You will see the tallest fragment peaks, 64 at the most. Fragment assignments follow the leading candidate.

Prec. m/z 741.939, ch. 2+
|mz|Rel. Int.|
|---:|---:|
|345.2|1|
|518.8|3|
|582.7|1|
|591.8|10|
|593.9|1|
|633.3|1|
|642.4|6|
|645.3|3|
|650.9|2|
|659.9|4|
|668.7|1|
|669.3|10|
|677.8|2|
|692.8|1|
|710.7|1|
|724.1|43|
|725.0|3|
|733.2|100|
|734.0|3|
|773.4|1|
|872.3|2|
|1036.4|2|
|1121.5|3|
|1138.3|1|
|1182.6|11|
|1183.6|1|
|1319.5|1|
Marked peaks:
mz,ion
345.2,y3
645.3,y6
872.3,y8
1182.6,y12
591.8,y12^2+
642.4,y13^2+
677.8,y14^2+
1121.5,b12-NH3
659.9,b14-H2O^2+
733.2,p-H2O^2+
1183.6,y12 isotope
Best hit: QATPGGVVKKGDVVK - near certain, 99%
Mods: none
Share of listed intensity explained: 65%
Backbone bonds with an ion: 6 of 14
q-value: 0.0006
Protein's organism: Trichococcus patagoniensis
Measured neutral mass: 1481.863 Da

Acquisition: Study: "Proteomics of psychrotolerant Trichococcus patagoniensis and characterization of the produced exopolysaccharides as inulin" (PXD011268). The sample was prepared from Trichococcus patagoniensis. The sample: strain: DSM 18806T; material: cells; treatment: growth at 0 °C; extract: French press lysate, in-gel tryptic digest; fraction: gel slice d. Cleaved with trypsin. The instrument was LTQ Orbitrap, and the fragmentation method was CID. Fragment m/z values are accurate only to about 0.5.